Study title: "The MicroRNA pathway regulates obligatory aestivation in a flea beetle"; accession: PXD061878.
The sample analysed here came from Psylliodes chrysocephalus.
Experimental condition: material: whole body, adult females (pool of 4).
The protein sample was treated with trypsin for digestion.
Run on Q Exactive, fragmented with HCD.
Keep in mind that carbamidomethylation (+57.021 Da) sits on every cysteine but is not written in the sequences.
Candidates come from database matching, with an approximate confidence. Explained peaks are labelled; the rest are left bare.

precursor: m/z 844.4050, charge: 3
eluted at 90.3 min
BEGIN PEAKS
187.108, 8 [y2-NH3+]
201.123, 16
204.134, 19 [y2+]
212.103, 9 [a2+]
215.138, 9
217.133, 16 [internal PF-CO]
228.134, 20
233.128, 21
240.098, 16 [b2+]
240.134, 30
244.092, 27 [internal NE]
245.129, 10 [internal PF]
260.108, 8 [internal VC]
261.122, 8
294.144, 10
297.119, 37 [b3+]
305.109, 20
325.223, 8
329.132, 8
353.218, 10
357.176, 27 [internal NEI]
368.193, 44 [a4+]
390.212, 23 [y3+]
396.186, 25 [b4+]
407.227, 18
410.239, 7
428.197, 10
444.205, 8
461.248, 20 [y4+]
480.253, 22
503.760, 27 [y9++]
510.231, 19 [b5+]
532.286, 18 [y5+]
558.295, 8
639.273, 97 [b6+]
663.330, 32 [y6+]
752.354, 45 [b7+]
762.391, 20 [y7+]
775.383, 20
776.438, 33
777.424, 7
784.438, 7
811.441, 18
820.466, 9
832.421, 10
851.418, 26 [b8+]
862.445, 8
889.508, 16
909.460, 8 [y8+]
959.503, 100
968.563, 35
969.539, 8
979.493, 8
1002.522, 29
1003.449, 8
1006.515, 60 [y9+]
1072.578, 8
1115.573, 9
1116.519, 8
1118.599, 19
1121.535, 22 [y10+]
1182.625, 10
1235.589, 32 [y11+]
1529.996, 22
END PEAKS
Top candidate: [Gln->pyro-Glu]-QQGVNEIVCVSVNDPFVMAAWGK - 99%
Molecular formula: C112H171N29O34S2
Mass error: -2.1 ppm
Explained intensity: 53%
From protein: Peroxiredoxin-5 (PSYICH_LOCUS14510, A0A9P0D5G5)
Protein positions: 95-117
Species: Psylliodes chrysocephalus
Measured neutral mass: 2530.193 Da